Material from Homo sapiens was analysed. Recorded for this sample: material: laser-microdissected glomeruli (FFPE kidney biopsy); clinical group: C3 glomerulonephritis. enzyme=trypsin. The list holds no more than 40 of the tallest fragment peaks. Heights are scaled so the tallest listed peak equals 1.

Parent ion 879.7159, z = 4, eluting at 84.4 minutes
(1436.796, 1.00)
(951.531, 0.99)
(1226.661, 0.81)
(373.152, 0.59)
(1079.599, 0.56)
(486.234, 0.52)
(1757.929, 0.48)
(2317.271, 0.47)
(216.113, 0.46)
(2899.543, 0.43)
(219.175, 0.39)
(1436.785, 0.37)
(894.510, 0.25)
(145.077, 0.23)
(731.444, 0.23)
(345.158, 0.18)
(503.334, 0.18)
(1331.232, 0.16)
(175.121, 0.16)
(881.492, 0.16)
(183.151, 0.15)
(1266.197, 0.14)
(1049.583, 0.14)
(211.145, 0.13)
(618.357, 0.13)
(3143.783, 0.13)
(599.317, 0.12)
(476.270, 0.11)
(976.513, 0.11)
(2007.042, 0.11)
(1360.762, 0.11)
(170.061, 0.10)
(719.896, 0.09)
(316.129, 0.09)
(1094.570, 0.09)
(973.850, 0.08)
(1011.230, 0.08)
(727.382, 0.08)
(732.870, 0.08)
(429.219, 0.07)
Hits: {"[+57.0215]-WELLQQMNVGTRPINLEPIFQGYIDSLKR": "70%", "none of these": "30%"}
Peak assignments: 175.121 (y1), 503.334 (y4), 618.357 (y5), 731.444 (y6), 894.510 (y7), 951.531 (y8), 476.270 (y8++), 1079.599 (y9), 1226.661 (y10), 1436.785 (y12), 2317.271 (y20), 1331.232 (y23++), 373.152 (b2), 486.234 (b3), 599.317 (b4), 727.382 (b5), 2899.543 (y25-H2O), 216.113 (a1), 345.158 (a2), 183.151 (int. PI-CO), 211.145 (int. PI)